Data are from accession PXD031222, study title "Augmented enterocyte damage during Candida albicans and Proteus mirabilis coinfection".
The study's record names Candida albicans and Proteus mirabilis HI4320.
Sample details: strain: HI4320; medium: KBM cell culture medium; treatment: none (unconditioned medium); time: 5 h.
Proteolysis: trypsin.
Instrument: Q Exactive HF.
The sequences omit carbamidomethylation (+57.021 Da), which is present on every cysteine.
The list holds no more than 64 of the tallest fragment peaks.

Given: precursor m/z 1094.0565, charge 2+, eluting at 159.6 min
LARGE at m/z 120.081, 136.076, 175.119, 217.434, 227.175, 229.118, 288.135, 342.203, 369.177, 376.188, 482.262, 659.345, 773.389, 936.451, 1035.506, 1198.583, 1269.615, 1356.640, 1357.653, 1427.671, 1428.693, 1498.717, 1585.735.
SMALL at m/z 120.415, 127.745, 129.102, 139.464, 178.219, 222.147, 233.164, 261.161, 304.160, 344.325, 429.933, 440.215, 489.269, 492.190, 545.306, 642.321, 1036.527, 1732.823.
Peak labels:
| m/z | ion |
|---|---|
| 175.119 | y1 +R |
| 304.160 | y2 +E |
| 545.306 | y4 +QI |
| 659.345 | y5 +N |
| 773.389 | y6 +N |
| 936.451 | y7 +Y |
| 1035.506 | y8 +V |
| 1198.583 | y9 +Y |
| 1269.615 | y10 +A |
| 1356.640 | y11 +S |
| 1427.671 | y12 +A |
| 1498.717 | y13 +A |
| 1585.735 | y14 +S |
| 1732.823 | y15 +F |
| 229.118 | b2 +LD |
| 342.203 | b3 +L |
| 642.321 | y5-NH3 |
| 227.175 | int LL |
| 233.164 | int LF-CO |
| 261.161 | int LF |
| 489.269 | int DLLF |
| 120.081 | imm F |
| 136.076 | imm Y |
| 1357.653 | y11 isotope |
Candidate sequences:
1. LDLLFSAASAYVYNNQIER	0.99
PTMs: none; Calculated mass: 2186.1008 Da; Precursor error: -1.1 ppm; Share of listed intensity explained: 71%; Bond coverage: 16 of 18; Organism: Proteus mirabilis; Residues the ladder does not order: L1-D2, Q16-I17